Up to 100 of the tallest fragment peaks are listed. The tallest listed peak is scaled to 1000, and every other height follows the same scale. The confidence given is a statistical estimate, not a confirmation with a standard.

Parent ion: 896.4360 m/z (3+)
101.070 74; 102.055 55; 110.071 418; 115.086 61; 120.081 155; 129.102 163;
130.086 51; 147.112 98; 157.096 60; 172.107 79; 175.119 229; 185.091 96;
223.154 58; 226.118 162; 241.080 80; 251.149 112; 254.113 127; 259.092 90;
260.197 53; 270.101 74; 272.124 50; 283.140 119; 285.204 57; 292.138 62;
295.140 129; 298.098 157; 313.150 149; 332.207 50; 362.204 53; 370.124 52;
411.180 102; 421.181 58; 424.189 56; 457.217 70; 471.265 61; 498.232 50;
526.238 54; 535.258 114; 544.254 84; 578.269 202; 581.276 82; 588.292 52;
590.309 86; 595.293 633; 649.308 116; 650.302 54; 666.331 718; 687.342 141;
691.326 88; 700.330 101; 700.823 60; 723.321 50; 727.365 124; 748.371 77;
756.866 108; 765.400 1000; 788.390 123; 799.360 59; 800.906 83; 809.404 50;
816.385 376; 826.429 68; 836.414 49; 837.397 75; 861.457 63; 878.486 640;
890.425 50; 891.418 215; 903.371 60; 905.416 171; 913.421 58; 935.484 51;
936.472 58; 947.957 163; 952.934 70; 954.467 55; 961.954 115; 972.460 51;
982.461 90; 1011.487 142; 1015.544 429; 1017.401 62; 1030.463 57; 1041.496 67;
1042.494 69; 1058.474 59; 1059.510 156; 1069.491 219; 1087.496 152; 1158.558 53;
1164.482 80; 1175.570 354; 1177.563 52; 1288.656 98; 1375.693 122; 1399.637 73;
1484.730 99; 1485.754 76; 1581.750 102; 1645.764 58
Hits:
#1 KRGESEEPSSPQSLC(+57.02)HLVAPGHER (confident)
PTMs: carbamidomethylation on C15
Calculated mass: 2686.2882 Da
Matched intensity: 77%
Marked peaks: Q immonium (101.070), E immonium (102.055), H immonium (110.071), internal PS-28 (157.096), y_1 (175.119), internal PS (185.091), internal HL-28 (223.154), internal PQ (226.118), internal EE-18 (241.080), internal HL (251.149), internal PSS-18 (254.113), internal EE (259.092), internal C(+57.02)H-28 (270.101), internal PSS (272.124), b_2 (285.204), internal PGH (292.138), internal SPQ-18 (295.140), internal C(+57.02)H (298.098), internal SPQ (313.150), internal LC(+57.02)H (411.180), internal PGHE (421.181), y_3-17 (424.189), b_8^2+ (457.217), b_4 (471.265), y_4 (498.232), b_10-18^2+ (535.258), b_10^2+ (544.254), y_5-17 (578.269), y_10^2+ (588.292), y_5 (595.293), y_6-17 (649.308), y_6 (666.331), b_6 (687.342), b_13-18^2+ (691.326), b_13^2+ (700.330), internal PQSLC(+57.02)H (723.321), y_7-17 (748.371), b_14^2+ (756.866), y_7 (765.400), a_7 (788.390), b_7-17 (799.360), y_14^2+ (800.906), b_7 (816.385), y_8-17 (861.457), y_8 (878.486), precursor-18^3+ (890.425), b_16^2+ (905.416), b_8 (913.421), y_17^2+ (936.472), b_17-18^2+ (952.934), b_17^2+ (961.954), b_9-18 (982.461), b_18^2+ (1011.487), y_9 (1015.544), a_10 (1059.510), b_10-18 (1069.491), b_10 (1087.496), y_10-17 (1158.558), y_10 (1175.570), y_11 (1288.656), y_12 (1375.693), b_13 (1399.637), y_13-18 (1485.754)

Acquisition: Experimental condition: run type: standard. The experiment used HCD for fragmentation. Material: synthetic peptides.